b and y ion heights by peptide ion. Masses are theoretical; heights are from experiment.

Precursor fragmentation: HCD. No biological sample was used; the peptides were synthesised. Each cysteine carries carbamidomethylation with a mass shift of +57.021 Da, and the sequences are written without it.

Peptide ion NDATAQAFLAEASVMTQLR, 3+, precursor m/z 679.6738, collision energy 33
-----
(648.350, 100%) y_5
(834.450, 80%) y_7
(905.487, 57%) y_8
(517.309, 53%) y_4
(1105.567, 41%) y_10
(1034.530, 40%) y_9
(747.418, 40%) y_6
(175.119, 33%) y_1
(230.077, 31%) b_2
(672.295, 26%) b_7
(301.114, 24%) b_3
(819.363, 20%) b_8
(1218.651, 15%) y_11
(402.162, 14%) b_4
(288.203, 13%) y_2
(416.262, 13%) y_3
(932.447, 10%) b_9
(601.258, 7%) b_6
(473.199, 5%) b_5
(1003.484, 5%) b_10
(1365.719, 4%) y_12
(1436.757, 3%) y_13
(324.679, 2%) y_5^2+
(1132.527, 2%) b_11
-----

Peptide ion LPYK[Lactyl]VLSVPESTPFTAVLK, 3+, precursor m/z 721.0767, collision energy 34
-----
(775.471, 100%) y_7
(673.392, 75%) b_5
(963.551, 58%) y_9
(574.324, 39%) b_4
(1189.646, 39%) y_11
(595.327, 32%) y_11^2+
(147.113, 27%) y_1
(786.476, 25%) b_6
(742.406, 25%) b_13^2+
(1092.594, 23%) y_10
(388.239, 21%) y_7^2+
(873.508, 19%) b_7
(531.350, 18%) y_5
(876.519, 17%) y_8
(260.197, 17%) y_2
(678.419, 14%) y_6
(972.576, 12%) b_8
(430.302, 10%) y_4
(359.265, 9%) y_3
(211.144, 9%) b_2
(643.356, 8%) b_11^2+
(437.258, 5%) b_7^2+
(374.207, 5%) b_3
-----

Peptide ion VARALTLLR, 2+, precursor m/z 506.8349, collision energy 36
-----
(175.119, 100%) y_1
(725.467, 65%) b_7
(686.456, 55%) y_6
(838.551, 36%) b_8
(612.383, 26%) b_6
(615.419, 26%) y_5
(502.335, 24%) y_4
(171.113, 15%) b_2
(327.214, 14%) b_3
(421.782, 9%) y_7^2+
(401.287, 7%) y_3
(457.301, 7%) y_8^2+
(511.335, 7%) b_5
(288.203, 6%) y_2
(306.695, 2%) b_6^2+
(363.237, 2%) b_7^2+
(398.251, 2%) b_4
-----

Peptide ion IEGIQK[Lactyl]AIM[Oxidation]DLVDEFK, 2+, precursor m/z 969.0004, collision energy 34
-----
(538.251, 100%) y_4
(294.181, 94%) y_2
(637.319, 87%) y_5
(147.113, 73%) y_1
(541.298, 66%) b_5
(243.134, 65%) b_2
(413.239, 57%) b_4
(423.224, 32%) y_3
(819.426, 27%) y_13^2+
(300.155, 17%) b_3
-----

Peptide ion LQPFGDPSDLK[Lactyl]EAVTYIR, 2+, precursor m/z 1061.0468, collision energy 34
-----
(1463.774, 100%) y_12
(339.203, 95%) b_3
(175.119, 87%) y_1
(242.150, 57%) b_2
(288.203, 37%) y_2
(851.462, 36%) y_7
(1051.578, 35%) y_8
(1164.662, 28%) y_9
(1635.822, 27%) y_14
(1366.721, 23%) y_11
-----

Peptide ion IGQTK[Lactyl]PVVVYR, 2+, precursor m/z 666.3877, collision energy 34
-----
(732.440, 100%) y_6
(1033.604, 26%) y_8
(932.556, 17%) y_7
(175.119, 9%) y_1
(1218.684, 7%) y_10
(437.251, 7%) y_3
(299.171, 7%) b_3
(536.319, 6%) y_4
(338.182, 4%) y_2
(171.113, 3%) b_2
(635.388, 3%) y_5
(400.219, 3%) b_4
(366.724, 2%) y_6^2+
(466.782, 2%) y_7^2+
(600.335, 2%) b_5
(1161.663, 1%) y_9
(517.306, 1%) y_8^2+
-----

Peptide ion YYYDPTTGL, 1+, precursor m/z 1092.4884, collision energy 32
-----
(488.271, 100%) y_5
(327.134, 57%) b_2
(290.171, 38%) y_3
(391.219, 16%) y_4
(605.224, 16%) b_4
(189.123, 11%) y_2
(603.298, 9%) y_6
(490.197, 8%) b_3
(904.372, 4%) b_7
(132.102, 3%) y_1
-----

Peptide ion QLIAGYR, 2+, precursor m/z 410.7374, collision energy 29
-----
(466.241, 100%) y_4
(579.325, 86%) y_5
(395.204, 41%) y_3
(175.119, 12%) y_1
(242.150, 9%) b_2
(692.409, 9%) y_6
(355.234, 3%) b_3
(290.166, 2%) y_5^2+
-----